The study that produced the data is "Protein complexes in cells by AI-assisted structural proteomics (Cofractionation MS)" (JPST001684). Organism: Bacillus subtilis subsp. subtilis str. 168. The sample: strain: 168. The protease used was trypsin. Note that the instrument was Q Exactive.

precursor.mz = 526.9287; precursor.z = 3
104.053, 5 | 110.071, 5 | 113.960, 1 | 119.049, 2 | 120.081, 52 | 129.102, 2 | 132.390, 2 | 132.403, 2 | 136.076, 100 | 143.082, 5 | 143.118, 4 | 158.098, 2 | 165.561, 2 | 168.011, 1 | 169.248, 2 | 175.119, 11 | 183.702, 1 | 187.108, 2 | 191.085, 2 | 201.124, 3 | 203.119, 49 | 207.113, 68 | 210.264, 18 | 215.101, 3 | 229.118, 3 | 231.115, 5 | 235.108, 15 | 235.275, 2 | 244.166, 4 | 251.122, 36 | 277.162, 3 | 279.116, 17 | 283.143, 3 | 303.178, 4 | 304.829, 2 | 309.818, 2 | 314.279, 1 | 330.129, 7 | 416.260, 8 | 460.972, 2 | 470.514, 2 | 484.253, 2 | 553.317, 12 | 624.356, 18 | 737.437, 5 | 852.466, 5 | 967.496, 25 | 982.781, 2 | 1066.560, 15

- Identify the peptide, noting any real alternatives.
  AYFMVDDLAHLQR
Posterior probability: 0.99

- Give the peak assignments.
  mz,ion
104.053,imm M
110.071,imm H
120.081,imm F
136.076,imm Y
175.119,y1
187.108,int. VD-CO
201.124,int. DL-CO
203.119,int. MV-CO
207.113,a2
215.101,int. VD
229.118,int. DL
231.115,int. MV
235.108,b2
251.122,int. FM-CO
277.162,y4++
279.116,int. FM
303.178,y2
330.129,int. VDD
416.260,y3
484.253,y8++
553.317,y4
624.356,y5
737.437,y6
852.466,y7
967.496,y8
1066.560,y9

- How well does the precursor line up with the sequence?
  Since the calculated m/z is 526.9293, the error works out to -1.1 ppm.